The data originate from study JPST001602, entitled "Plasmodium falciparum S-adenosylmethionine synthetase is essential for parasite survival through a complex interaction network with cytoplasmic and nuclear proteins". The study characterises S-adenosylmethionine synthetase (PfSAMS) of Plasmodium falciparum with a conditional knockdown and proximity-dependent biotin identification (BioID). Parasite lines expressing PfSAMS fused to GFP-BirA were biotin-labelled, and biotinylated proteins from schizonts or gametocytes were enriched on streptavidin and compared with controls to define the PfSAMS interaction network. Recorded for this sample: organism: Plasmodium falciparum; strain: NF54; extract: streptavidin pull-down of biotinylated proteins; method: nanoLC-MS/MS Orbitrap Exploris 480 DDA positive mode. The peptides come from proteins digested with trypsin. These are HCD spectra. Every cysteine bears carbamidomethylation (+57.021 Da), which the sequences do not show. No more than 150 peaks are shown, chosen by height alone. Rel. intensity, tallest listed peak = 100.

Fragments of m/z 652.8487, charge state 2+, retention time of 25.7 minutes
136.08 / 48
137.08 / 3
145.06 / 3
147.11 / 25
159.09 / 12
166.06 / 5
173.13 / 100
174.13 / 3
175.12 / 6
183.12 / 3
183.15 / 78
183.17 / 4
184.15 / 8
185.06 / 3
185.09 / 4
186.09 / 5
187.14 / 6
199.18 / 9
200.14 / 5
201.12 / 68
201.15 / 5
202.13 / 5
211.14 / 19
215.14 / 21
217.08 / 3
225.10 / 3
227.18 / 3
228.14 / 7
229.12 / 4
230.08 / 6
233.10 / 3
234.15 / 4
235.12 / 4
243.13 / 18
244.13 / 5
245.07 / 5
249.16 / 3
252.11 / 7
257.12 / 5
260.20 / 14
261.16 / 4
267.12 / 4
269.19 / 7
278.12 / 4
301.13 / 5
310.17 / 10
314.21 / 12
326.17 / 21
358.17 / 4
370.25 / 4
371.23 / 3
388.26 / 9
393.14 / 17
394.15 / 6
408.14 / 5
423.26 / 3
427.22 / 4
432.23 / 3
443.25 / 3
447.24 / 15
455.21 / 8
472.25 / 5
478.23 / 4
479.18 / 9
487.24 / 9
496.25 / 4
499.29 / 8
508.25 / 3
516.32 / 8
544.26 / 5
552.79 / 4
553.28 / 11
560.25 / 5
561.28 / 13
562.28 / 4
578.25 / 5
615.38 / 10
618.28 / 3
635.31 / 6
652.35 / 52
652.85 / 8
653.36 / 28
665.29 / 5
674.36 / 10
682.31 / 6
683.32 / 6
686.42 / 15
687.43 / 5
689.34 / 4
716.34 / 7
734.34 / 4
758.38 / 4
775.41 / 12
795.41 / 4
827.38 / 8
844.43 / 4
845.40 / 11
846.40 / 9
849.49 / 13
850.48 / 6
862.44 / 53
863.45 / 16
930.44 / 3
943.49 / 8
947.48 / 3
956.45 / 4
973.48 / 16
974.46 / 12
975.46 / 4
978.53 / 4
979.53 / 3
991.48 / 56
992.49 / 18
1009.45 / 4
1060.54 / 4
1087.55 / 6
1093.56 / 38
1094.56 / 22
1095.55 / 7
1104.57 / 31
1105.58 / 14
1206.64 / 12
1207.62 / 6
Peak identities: 147.11 is y1 +K; 310.17 is y2 +Y; 447.24 is y3 +H; 561.28 is y4 +N; 674.36 is y5 +L; 775.41 is y6 +T; 862.44 is y7 +S; 991.48 is y8 +E; 496.25 is y8 2+; 1104.57 is y9 +I; 552.79 is y9 2+; 201.12 is b2 +SL; 314.21 is b3 +I; 443.25 is b4 +E; 758.38 is y6-NH3; 844.43 is y7-H2O; 845.40 is y7-NH3; 973.48 is y8-H2O; 974.46 is y8-NH3; 487.24 is y8-H2O 2+; 1087.55 is y9-NH3; 544.26 is y9-NH3 2+; 173.13 is a2; 652.85 is parent 2+; 187.14 is internal TL-CO; 199.18 is internal LI-CO; 200.14 is internal LN-CO; 215.14 is internal TL; 217.08 is internal ES; 227.18 is internal LI; 228.14 is internal LN; 243.13 is internal IE; 252.11 is internal NH; 301.13 is internal HY; 136.08 is imm(Y); 137.08 is imm(Y) 13C; 174.13 is a2 13C; 202.13 is b2 13C; 562.28 is y4 13C; 846.40 is y7-NH3 13C; 863.45 is y7 13C; 975.46 is y8-NH3 13C; 992.49 is y8 13C
Top hit: SLIESTLNHYK
Probability: 0.99
Mass error: +4.3 ppm
Bond coverage: 9 of 10
Order not fixed by the main ion series: S1-L2